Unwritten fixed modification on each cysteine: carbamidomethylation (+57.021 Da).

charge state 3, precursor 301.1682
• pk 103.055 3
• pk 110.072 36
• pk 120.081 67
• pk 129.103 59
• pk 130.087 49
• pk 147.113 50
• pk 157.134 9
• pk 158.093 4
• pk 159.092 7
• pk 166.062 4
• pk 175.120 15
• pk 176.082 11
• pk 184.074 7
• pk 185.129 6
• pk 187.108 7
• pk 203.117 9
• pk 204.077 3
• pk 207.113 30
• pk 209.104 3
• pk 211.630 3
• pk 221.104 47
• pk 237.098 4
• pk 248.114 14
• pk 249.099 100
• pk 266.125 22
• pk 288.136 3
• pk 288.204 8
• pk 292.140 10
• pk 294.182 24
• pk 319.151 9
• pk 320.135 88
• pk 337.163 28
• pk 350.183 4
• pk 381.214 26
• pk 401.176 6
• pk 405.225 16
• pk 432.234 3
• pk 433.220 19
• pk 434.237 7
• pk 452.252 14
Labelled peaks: b2-NH3+ 249.099; b3-NH3+ 320.135; immonium F 120.081; y1-H2O+ 129.103; y1+ 147.113; y1-NH3+ 130.087; immonium H 110.072; b3+ 337.163; y3+ 381.214; y2+ 294.182; b2+ 266.125; b4-NH3+ 433.220; b2-H2O+ 248.114; y4+ 452.252; b3-H2O+ 319.151; int. AL-CO 157.134; y4-H2O+ 434.237; int. AL 185.129; b4-H2O+ 432.234; int. HA 209.104
Match: QHALASFK
Reliability: 99%
Could also be: none close
Modifications: none | Theoretical neutral mass: 900.4818 Da | Precursor mass error: +1.1 ppm | Bonds covered: 6 of 7 | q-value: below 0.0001 | Protein match: Proteasome 26S subunit (rpt-4, Q7S2J5) | Species: Neurospora crassa | Stretches of unproven order: Q1-H2

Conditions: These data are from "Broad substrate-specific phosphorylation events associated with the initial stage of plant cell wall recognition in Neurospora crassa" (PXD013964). Sample from Neurospora crassa. Recorded for this sample: strain: FGSC 2489; genotype: wild type; medium: Vogel's salts, pre-grown on 2% sucrose; treatment: D-galacturonic acid + L-rhamnose; dose: 1 mM each; time: 2 minute. Digestion enzyme: trypsin. The experiment used Q Exactive as its mass spectrometer.